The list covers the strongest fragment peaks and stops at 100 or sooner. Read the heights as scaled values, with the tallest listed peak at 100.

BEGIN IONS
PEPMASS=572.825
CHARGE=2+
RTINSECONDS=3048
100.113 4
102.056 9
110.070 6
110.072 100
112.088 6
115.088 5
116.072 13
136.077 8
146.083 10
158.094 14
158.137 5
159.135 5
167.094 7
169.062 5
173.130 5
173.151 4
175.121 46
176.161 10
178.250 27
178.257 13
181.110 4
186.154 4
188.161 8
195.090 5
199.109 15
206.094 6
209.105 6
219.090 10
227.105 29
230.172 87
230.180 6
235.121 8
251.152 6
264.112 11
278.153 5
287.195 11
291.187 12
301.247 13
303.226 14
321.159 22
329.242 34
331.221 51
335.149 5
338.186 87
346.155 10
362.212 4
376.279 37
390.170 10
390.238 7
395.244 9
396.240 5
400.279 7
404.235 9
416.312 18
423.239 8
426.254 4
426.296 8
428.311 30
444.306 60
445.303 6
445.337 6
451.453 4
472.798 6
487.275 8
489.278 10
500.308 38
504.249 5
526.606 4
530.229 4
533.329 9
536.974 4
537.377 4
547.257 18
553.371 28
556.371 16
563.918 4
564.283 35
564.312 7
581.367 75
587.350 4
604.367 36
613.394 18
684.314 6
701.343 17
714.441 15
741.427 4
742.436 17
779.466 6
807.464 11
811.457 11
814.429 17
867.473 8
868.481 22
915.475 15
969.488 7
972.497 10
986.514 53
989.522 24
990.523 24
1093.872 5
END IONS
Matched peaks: [(110.072, "imm H"), (230.172, "intact tag"), (338.186, "y2+"), (581.367, "b3+"), (444.306, "b2+"), (331.221, "b1+"), (175.121, "y1+"), (564.283, "y4+"), (227.105, "internal-PE"), (553.371, "a3+"), (321.159, "y2-NH3+"), (547.257, "y4-NH3+"), (416.312, "a2+"), (701.343, "y5+"), (814.429, "y6+"), (199.109, "internal-PE-CO"), (303.226, "a1+"), (158.094, "y1-NH3+"), (807.464, "b5+"), (390.170, "internal-PEY"), (102.056, "imm E"), (404.235, "b5++"), (136.077, "imm Y"), (235.121, "internal-HP"), (426.296, "b2-H2O+"), (564.312, "precursor-NH3++"), (251.152, "internal-IH"), (684.314, "y5-NH3+"), (112.088, "imm R-NH3"), (779.466, "a5+")]
First choice: [TMT6plex]-TIHPEYR (prob. 95%)
PTMs: a TMT 6/10/11-plex tag on the N-terminus | Formula: C49[13C]4H82N13[15N]O14 | Matched intensity: 51% | Protein: Probable glycine dehydrogenase (decarboxylating) subunit 1 (gcvPA, B8FT31) | Protein positions: 161-167 | Termini: one end was not made by the enzyme

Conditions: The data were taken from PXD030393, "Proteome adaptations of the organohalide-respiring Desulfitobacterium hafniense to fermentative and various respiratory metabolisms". Organism(s): Desulfitobacterium hafniense DCB-2. Sample conditions: strain: DCB-2; material: cells; extract: OFF-Gel peptide fraction; fraction: 09. Protein digestion was performed with trypsin. Instrument = Orbitrap Fusion Lumos; fragmentation = HCD.